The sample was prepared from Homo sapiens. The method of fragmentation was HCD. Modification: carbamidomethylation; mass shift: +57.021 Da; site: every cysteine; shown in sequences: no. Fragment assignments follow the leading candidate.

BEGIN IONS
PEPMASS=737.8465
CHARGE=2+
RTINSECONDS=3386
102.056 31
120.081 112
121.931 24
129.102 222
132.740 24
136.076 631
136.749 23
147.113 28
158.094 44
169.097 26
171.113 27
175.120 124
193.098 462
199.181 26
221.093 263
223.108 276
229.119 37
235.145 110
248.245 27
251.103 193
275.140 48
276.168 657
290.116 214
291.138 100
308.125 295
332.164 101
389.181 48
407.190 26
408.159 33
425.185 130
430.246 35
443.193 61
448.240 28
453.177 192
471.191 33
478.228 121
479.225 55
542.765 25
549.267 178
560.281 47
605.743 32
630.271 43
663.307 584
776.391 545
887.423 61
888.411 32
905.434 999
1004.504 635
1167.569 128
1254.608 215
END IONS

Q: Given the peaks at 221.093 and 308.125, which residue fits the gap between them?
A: The peaks are 87.032 apart, matching serine (S) with residue mass 87.032.

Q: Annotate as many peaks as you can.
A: immonium E 102.056; immonium Y 136.076; y1-17 158.094; y1 175.120; a2 193.098; b2 221.093; int. YS-28 223.108; int. VE 229.119; int. YS 251.103; y2 276.168; b3-18 290.116; b3 308.125; a4 443.193; b4-18 453.177; b4 471.191; y4 478.228; y5 549.267; y6 663.307; y7 776.391; y8-18 887.423; y8-17 888.411; y8 905.434; y9 1004.504; y10 1167.569; y11 1254.608

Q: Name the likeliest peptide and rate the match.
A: GYSYVELNASDTR
Confidence: 99%